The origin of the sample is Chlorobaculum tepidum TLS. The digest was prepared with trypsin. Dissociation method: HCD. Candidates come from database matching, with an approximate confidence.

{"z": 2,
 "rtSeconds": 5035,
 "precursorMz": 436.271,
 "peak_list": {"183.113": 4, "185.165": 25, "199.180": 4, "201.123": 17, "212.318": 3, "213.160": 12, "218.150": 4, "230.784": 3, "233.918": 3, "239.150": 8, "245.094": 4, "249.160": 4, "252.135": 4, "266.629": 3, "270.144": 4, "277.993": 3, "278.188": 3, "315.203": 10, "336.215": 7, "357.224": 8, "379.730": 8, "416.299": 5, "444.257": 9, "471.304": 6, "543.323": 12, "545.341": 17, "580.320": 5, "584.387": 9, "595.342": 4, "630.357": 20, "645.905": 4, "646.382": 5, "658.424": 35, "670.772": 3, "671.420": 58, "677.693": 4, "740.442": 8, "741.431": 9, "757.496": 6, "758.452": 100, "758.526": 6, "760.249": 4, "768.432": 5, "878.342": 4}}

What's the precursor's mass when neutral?
Neutral mass = 2 × (m/z − 1.00728) = 870.527 Da.

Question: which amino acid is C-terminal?
The residue is lysine (K).

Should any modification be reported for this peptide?
Modifications to report: none.

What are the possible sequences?
LSSLRPAK (high)

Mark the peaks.
183.11 is b2-H2O | 201.12 is b2 | 218.15 is y2 | 270.14 is b3-H2O | 315.20 is y3 | 336.22 is y6^2 | 357.22 is internal SLR | 379.73 is y7^2 | 444.26 is internal SSLR | 471.30 is y4 | 584.39 is y5 | 671.42 is y6 | 740.44 is y7-H2O | 741.43 is y7-NH3 | 758.45 is y7

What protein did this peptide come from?
Large ribosomal subunit protein uL15 (rplO, Q8KAJ0), residues 3 to 10.